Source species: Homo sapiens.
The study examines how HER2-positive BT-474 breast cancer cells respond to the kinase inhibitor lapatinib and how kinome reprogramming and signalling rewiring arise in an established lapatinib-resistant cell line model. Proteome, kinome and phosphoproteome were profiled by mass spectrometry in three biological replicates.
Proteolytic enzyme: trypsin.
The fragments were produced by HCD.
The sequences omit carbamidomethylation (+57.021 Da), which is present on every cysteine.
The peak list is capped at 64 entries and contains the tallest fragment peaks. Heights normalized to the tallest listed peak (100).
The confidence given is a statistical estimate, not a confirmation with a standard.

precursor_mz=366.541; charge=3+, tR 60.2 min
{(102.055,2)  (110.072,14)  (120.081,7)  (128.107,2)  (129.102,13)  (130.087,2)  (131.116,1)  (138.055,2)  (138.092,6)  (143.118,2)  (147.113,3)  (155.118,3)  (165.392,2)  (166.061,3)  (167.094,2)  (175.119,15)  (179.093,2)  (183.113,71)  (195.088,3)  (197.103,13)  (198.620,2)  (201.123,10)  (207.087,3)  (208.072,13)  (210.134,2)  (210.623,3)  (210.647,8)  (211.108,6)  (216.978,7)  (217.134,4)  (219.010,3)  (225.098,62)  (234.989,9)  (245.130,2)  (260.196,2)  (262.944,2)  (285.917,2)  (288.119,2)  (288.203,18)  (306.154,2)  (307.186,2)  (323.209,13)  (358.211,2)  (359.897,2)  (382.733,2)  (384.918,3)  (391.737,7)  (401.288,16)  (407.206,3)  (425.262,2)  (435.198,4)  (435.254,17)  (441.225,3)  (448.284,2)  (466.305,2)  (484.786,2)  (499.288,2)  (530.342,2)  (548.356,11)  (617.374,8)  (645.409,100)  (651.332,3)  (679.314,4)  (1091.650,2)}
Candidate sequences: {"EVSHPFLIR": "99%"}
Modified residues: none; Chemical formula: C51H80N14O13; Theoretical neutral mass: 1096.6029 Da; Explained intensity: 62%; Backbone bonds with an ion: 8 of 8; Residues the ladder does not order: none
Annotated peaks: {"y1": 175.12, "y2": 288.20, "y3": 401.29, "y4": 548.36, "y5": 645.41, "y5^2": 323.21, "y6^2": 391.74, "y7^2": 435.25, "y8^2": 484.79, "y4-H2O": 530.34, "b2-H2O": 211.11, "b4-H2O": 435.20, "b6-H2O": 679.31, "a1": 102.06, "a2": 201.12, "internal-SH-CO": 197.10, "internal-SH-H2O": 207.09, "internal-PF-CO": 217.13, "internal-SH": 225.10, "internal-PF": 245.13, "internal-PFL": 358.21, "immonium H": 110.07, "immonium F": 120.08}